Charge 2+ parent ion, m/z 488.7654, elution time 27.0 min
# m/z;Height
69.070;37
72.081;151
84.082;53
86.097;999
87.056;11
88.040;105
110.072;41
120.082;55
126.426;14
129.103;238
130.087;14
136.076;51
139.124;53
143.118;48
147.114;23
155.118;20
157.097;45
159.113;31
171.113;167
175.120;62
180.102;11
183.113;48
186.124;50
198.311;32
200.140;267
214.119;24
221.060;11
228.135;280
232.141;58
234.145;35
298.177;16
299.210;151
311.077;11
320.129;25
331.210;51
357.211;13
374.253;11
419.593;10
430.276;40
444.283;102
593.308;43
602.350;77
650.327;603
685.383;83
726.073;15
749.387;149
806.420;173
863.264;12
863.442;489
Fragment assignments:
ion	m/z
Imm-V	72.081
Imm-L/I	86.097
internal-GV-CO	129.103
a2	143.118
internal-GV	157.097
b2	171.113
y1	175.120
a3	200.140
internal-GGV	214.119
internal-GM(+31.99)	221.060
b3	228.135
y2	232.141
internal-VGM(+31.99)	320.129
y3	331.210
y4	430.276
y5	593.308
y6	650.327
y8	806.420
y9	863.442
Best hit: IGGVGM(+31.99)VVGR
Confidence: probable
Chemical formula: C40H73N13O13S; Calculated mass: 975.5172 Da; Share of listed intensity explained: 74%; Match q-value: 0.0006; Protein's organism: Sordaria macrospora; Neutral mass: 975.516 Da; Residues whose order the peaks leave open: none

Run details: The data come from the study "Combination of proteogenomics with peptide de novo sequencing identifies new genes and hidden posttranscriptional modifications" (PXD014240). The analysed material came from Sordaria macrospora. Sample details: strain: R19027 (wild type); genotype: wild type; genome: PRJNA391581; material: mycelium; time: 7 days; medium: BMM liquid medium; method: trypsin digestion, pH 8. The proteins underwent trypsin digestion.